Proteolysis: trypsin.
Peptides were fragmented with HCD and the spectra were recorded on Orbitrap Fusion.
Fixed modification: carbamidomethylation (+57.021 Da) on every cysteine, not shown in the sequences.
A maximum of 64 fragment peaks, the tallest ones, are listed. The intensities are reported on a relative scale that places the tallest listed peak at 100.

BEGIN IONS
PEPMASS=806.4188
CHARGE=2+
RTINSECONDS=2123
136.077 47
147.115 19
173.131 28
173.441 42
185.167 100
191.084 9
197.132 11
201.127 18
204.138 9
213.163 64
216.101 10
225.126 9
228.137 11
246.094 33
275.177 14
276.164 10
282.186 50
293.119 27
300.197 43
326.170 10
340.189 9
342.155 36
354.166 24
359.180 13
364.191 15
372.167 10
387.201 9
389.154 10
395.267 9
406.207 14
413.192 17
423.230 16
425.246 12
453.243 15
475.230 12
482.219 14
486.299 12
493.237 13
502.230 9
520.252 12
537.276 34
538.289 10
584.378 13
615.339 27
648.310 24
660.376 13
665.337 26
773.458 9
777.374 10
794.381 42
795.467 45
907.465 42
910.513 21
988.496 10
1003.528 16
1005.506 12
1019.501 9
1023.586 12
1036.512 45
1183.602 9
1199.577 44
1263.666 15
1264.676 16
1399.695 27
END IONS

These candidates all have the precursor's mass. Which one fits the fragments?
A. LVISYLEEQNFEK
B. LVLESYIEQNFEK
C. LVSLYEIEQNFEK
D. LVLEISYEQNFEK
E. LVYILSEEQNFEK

Candidate C. A count of matched b and y ions gives 9 for A, 8 for B, 11 for C, 7 for D and 7 for E.

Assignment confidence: confident, 99%
Peak annotations: imm. Y at 136.077, y1 at 147.115, internal SL-CO at 173.131, a2 at 185.167, internal SL at 201.127, b2 at 213.163, b3-H2O at 282.186, internal YE at 293.119, b3 at 300.197, internal SLY at 364.191, b4-H2O at 395.267, y3-NH3 at 406.207, y3 at 423.230, internal SLYE at 493.237, y4-NH3 at 520.252, y4 at 537.276, y5-NH3 at 648.310, y5 at 665.337, y6 at 794.381, y7 at 907.465, y8 at 1036.512, y9 at 1199.577, y11 at 1399.695